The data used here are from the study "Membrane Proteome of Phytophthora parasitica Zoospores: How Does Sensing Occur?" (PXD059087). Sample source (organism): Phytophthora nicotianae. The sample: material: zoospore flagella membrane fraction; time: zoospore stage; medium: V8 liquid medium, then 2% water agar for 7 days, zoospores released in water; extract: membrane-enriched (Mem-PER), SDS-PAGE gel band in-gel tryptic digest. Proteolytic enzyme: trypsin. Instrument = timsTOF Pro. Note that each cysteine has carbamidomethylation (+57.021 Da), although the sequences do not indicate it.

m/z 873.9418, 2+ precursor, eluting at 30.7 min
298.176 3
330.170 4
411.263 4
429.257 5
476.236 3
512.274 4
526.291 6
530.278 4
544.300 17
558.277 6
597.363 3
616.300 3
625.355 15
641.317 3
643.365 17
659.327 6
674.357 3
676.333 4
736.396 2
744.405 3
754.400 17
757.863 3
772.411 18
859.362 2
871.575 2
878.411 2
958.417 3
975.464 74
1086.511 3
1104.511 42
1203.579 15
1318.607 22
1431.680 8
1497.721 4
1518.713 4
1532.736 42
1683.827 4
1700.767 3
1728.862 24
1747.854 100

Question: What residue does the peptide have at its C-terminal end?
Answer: It is lysine (K).

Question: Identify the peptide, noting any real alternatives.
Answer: TITLDVEPSDSIDN[+0.9840]VK (95%)

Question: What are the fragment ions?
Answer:
ion	m/z
b3-H2O	298.176
b4-H2O	411.263
y4	476.236
b5-H2O	526.291
b5	544.300
b6-H2O	625.355
b6	643.365
y6-NH3	659.327
b7-H2O	754.400
y14-H2O++	757.863
b7	772.411
y8	878.411
y9	975.464
y10-H2O	1086.511
y10	1104.511
y11	1203.579
y12	1318.607
y13	1431.680
y14	1532.736